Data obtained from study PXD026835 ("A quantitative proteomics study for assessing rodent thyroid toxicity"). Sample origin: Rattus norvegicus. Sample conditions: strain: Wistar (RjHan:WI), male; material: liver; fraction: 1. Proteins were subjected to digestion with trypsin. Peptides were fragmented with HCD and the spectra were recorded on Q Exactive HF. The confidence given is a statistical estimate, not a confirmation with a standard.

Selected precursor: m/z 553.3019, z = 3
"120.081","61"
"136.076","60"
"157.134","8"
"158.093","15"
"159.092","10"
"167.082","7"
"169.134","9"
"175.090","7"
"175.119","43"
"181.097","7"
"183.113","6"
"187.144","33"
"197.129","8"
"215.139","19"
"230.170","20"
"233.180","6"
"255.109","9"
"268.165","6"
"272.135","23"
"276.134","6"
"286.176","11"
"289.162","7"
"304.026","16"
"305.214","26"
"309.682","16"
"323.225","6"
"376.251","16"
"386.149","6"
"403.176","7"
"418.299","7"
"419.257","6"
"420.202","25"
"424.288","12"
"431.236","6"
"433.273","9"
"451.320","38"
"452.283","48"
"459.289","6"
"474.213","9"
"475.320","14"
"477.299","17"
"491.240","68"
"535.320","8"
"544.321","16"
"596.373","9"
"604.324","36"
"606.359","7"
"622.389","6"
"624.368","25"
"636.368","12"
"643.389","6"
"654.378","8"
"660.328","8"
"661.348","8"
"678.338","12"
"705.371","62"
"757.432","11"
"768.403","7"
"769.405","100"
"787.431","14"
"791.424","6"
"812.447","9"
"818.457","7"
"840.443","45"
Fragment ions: immonium F = 120.08 | y(1)-NH3 = 158.09 | y(1) = 175.12 | IT-CO internal = 187.14 | IT-H2O internal = 197.13 | IT internal = 215.14 | AIT-H2O internal = 268.17 | y(2)-NH3 = 272.14 | AIT internal = 286.18 | y(2) = 289.16 | intact tag = 305.21 | y(3)-NH3 = 403.18 | y(3) = 420.20 | a(1) = 424.29 | b(1) = 452.28 | y(4)-NH3 = 474.21 | y(4) = 491.24 | b(2)-H2O = 535.32 | y(5) = 604.32 | b(3)-H2O = 636.37 | b(3) = 654.38 | y(6) = 705.37 | b(4) = 769.41 | a(5) = 812.45 | y(7) = 818.46 | b(5) = 840.44
Proposed peptides:
#1 [+304.2071]-FTTDAITLAMNR, near certain, 99%
PTMs: a TMTpro tag on the N-terminus
Intensity explained: 61%
Source protein: Proteasome subunit beta type-9 (Psmb9, P28077)
Organism: Rattus norvegicus
Measured neutral mass: 1656.884 Da
Order taken from the database: none